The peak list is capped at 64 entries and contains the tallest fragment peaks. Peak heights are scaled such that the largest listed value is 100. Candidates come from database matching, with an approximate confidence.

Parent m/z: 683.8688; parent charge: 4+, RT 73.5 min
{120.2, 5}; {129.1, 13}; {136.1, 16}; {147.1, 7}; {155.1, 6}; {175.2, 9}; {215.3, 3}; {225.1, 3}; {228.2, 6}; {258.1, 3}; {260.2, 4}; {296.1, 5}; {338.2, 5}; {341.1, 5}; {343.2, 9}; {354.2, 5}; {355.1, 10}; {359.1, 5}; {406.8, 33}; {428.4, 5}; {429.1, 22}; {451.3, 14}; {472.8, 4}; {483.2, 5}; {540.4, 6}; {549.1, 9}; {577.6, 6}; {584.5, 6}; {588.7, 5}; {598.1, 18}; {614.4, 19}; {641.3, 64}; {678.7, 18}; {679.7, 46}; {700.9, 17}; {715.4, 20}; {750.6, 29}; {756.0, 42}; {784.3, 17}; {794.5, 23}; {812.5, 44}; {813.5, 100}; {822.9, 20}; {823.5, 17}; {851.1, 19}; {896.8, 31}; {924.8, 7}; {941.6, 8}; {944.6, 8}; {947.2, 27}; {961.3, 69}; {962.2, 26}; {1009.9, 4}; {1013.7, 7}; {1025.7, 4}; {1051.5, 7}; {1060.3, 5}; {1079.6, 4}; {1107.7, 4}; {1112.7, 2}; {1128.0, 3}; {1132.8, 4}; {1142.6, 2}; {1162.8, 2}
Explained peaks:
175.2 y1
338.2 y2
451.3 y3
614.4 y4
715.4 y5
812.5 y6
406.8 y6++
941.6 y7
756.0 y19+++
813.5 y21+++
851.1 y22+++
296.1 b3
355.1 b7++
1079.6 b10
540.4 b10++
822.9 b16++
549.1 b16+++
896.8 b17++
598.1 b17+++
961.3 b18++
641.3 b18+++
1009.9 b19++
1142.6 y9-NH3
155.1 a2
794.5 y6-H2O or y20+++
679.7 precursor-H2O++++
120.2 Imm-F
136.1 Imm-Y
Putative peptide: [-17.0265]-QALGDKIVRDIRPGAAFEPTYIYR [near certain]
Elemental formula: C125H194N34O35
Matched intensity: 67%
Source protein: Ubiquitin carboxyl-terminal hydrolase 10 (USP10, Q14694)
Stretches of unproven order: Q1-A2, G4-D5, K6-I7, V8-D10, I11-A16

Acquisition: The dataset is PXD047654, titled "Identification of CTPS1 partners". The sample analysed here came from Homo sapiens. Experimental condition: strain: HEK293T; material: cells; extract: GFP-Trap immunoprecipitate, on-bead tryptic digest. Enzyme used for proteolysis: trypsin. The peptide ions were fragmented by HCD; the mass spectrometer was Orbitrap Fusion. MS2 resolution: low (0.5 m/z tolerance).